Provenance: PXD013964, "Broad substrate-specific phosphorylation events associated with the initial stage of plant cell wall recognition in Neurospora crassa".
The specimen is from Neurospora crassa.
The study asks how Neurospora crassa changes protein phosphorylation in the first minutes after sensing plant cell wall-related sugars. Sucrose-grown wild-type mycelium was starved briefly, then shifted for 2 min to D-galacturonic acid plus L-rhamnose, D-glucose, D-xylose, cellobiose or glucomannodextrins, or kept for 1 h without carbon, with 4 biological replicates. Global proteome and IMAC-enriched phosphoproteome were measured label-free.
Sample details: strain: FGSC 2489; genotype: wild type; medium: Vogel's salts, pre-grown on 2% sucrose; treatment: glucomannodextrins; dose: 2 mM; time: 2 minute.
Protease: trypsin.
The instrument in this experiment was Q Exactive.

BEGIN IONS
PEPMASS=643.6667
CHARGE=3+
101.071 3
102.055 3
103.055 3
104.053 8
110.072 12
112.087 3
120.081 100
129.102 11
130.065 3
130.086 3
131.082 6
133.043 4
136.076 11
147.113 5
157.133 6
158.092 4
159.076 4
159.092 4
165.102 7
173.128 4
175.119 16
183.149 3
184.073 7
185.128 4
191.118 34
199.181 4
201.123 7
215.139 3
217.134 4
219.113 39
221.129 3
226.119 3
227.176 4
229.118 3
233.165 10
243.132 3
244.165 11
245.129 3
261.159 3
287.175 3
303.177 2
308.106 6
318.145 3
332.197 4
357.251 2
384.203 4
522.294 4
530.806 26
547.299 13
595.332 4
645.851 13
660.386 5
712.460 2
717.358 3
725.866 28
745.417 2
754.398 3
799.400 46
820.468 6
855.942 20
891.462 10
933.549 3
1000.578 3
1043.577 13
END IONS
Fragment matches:
immonium F	120.08
y13 2+	799.40
b2	219.11
a2	191.12
y12 2+	725.87
y9 2+	530.81
y14 2+	855.94
y1	175.12
y5	547.30
y11 2+	645.85
y9-NH3	1043.58
y15 2+	891.46
internal IF-CO	233.17
internal FC(+57.02)	308.11
internal AI-CO	157.13
y6	660.39
internal PF-CO	217.13
y1-NH3	158.09
b3	332.20
internal AI	185.13
immonium C(cam)	133.04
y10 2+	595.33
y9-NH3 2+	522.29
immonium R-NH3	112.09
internal IF	261.16
internal PF	245.13
immonium E	102.06
y12-NH3 2+	717.36
y3	303.18
Matches:
#1 FAIFC(+57.02)TEPFRIPFAGR (confidence 99%)
Mods: carbamidomethylation on C5; Theoretical neutral mass: 1927.9767 Da; Mass error: +0.8 ppm; Share of listed intensity explained: 72%; Bond coverage: 11 of 15; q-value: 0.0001; Order not fixed by the main ion series: P8-R10, P12-F13, A14-G15